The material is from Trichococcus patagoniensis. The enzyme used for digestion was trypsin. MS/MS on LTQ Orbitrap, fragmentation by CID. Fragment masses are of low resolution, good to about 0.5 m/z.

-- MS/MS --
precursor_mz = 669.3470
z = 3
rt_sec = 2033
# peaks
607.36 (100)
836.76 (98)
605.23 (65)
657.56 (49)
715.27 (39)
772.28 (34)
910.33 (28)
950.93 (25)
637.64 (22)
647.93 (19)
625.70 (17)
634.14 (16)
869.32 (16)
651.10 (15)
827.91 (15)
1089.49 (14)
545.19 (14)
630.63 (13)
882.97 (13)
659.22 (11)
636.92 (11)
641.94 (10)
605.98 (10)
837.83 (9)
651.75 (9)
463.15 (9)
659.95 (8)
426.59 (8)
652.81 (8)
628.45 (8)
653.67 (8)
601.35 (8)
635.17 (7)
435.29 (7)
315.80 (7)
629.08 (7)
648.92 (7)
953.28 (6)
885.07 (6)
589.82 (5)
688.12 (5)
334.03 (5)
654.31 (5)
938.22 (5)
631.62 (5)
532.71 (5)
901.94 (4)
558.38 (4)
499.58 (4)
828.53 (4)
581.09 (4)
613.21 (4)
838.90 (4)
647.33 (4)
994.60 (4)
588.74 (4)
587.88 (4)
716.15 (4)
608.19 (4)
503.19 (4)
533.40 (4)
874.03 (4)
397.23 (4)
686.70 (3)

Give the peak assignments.
y6 at 659.22, y7 at 772.28, y8 at 869.32, y10 at 1089.49, y10++ at 545.19, y12++ at 637.64, y13++ at 686.70, y14++ at 715.27, y16++ at 836.76, y17++ at 910.33, y17+++ at 607.36, b3 at 334.03, b6 at 634.14, y12-H2O++ at 628.45, y16-H2O++ at 827.91, b6 M+1 at 635.17

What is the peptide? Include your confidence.
DAM(ox)ENGVLAGYPLVDVKAK
Probability: 0.99

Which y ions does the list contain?
y6, y7, y8, y10, y12, y13, y14, y16 and y17.

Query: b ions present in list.
b3 and b6.